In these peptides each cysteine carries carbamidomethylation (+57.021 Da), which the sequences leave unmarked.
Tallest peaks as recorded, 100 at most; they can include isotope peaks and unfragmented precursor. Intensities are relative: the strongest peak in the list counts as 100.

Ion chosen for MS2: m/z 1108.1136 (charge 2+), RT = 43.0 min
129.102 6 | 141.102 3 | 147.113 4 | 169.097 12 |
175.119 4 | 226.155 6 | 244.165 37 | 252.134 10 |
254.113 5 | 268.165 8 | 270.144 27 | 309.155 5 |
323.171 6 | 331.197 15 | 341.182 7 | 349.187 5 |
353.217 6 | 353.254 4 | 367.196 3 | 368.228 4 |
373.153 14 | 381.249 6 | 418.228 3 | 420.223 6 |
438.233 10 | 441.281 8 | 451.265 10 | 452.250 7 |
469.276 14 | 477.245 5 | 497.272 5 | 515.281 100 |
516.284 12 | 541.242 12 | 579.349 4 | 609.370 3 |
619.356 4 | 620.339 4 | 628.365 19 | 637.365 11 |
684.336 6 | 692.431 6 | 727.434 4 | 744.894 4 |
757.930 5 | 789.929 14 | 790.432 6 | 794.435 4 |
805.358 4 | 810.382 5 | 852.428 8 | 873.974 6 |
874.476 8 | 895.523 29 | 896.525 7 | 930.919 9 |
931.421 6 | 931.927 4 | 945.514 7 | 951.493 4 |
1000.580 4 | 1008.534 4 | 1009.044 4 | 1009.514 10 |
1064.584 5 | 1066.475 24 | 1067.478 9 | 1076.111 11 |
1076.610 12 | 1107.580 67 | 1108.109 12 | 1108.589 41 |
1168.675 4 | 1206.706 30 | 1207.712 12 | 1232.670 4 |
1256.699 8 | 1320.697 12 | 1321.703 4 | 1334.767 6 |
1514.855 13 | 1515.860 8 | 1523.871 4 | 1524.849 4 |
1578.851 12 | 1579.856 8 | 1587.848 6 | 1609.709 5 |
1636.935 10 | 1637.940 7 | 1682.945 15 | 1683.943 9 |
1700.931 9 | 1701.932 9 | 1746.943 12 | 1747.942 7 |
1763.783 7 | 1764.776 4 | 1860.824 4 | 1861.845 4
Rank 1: KAPATPAPM[+15.9949]GAPTLPAVIPSSPK [high, 99%]
Intensity explained: 71%; Cleavages seen: 13 of 22; Species: Homo sapiens; Observed mass: 2214.213 Da; Residues the ladder does not order: K1-A4, P6-A7, P8-M9, G10-A11, P12-L14, P15-A16
Interpreted peaks: 129.102: y1-H2O, 141.102: AP-CO internal, 147.113: y1, 169.097: AP internal, 226.155: y2-H2O, 244.165: y2, 252.134: PAT-H2O internal, 268.165: PAV internal, 270.144: PAT internal, 331.197: y3, 341.182: APAT internal, 367.196: PATP internal, 368.228: b4, 373.153: APM[+15.9949]G internal, 381.249: LPAV internal, 418.228: y4, 438.233: PATPA internal, 441.281: a5, 451.265: b5-H2O, 452.250: b5-NH3, 469.276: b5, 497.272: y5-H2O, 515.281: y5, 516.284: y5 isotope, 541.242: PAPM[+15.9949]GA internal, 579.349: PTLPAV internal, 609.370: a7, 619.356: b7-H2O, 620.339: b7-NH3, 628.365: y6, 637.365: b7, 727.434: y7, 744.894: b16(2+), 757.930: y16-CH4SO(2+), 789.929: y16(2+), 790.432: y16(2+) isotope, 794.435: b17(2+), 873.974: y18(2+), 874.476: b10-CH4SO, 895.523: y9, 896.525: y9 isotope, 945.514: b11-CH4SO, 1009.514: b11, 1076.111: precursor-CH4SO(2+), 1076.610: precursor-CH4SO(2+) isotope, 1108.109: precursor(2+), 1206.706: y12, 1207.712: y12 isotope, 1256.699: b14-CH4SO, 1320.697: b14, 1321.703: b14 isotope, 1334.767: y14, 1514.855: y16-CH4SO, 1515.860: y16-CH4SO isotope, 1578.851: y16, 1579.856: y16 isotope, 1587.848: b17, 1636.935: b18-CH4SO, 1637.940: b18-CH4SO isotope, 1682.945: y18-CH4SO, 1683.943: y18-CH4SO isotope, 1700.931: b18, 1701.932: b18 isotope, 1746.943: y18, 1747.942: y18 isotope

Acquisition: Source organism: Homo sapiens. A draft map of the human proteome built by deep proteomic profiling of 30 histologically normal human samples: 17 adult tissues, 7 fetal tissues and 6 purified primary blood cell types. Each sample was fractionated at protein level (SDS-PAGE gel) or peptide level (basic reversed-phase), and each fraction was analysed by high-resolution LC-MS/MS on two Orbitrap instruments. Experimental condition: clinical group: histologically normal; time: fetal; material: heart; extract: basic reversed-phase peptide fractionation; method: basic reversed-phase fractionation, LTQ Orbitrap Elite; fraction: 23. Peptides were generated by digestion with trypsin. Note that fragmentation was by HCD.